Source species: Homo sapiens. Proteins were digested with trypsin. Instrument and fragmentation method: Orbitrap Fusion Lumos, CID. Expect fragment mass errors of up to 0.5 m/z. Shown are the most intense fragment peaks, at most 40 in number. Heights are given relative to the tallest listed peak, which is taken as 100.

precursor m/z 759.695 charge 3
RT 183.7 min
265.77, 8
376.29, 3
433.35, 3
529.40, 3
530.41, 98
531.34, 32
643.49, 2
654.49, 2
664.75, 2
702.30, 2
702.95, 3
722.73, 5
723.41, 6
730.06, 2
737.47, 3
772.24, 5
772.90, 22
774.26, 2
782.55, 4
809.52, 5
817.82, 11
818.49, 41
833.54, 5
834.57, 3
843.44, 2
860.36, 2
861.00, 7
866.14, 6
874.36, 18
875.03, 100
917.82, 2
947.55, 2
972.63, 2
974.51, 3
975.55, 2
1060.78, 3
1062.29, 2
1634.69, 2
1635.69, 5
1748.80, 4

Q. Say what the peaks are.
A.
- 376.29: y(1)
- 433.35: y(2)
- 530.41: y(3)
- 265.77: y(3)++
- 643.49: y(4)
- 947.55: y(14)++
- 843.44: b(8)
- 974.51: b(9)
- 782.55: b(13)++
- 1634.69: b(14)
- 817.82: b(14)++
- 772.90: b(13)-H2O++
- 874.36: b(15)++ or y(6)
- 531.34: y(3) iso1

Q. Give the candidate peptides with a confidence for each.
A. NPDGTMNLMNWEC[+57.0215]AIPGK[+229.1629] - 0.99

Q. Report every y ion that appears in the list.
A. y1, y2, y3, y4 and y14.

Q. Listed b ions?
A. b8, b9, b13 and b14.

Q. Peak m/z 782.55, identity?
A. The signal at m/z 782.55 corresponds to b(13)++, namely the first 13 residues (NPDGTMNLMNWEC), charge 2+.

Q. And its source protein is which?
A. SUMO-conjugating enzyme UBC9 (UBE2I, P63279), residues 31 to 48.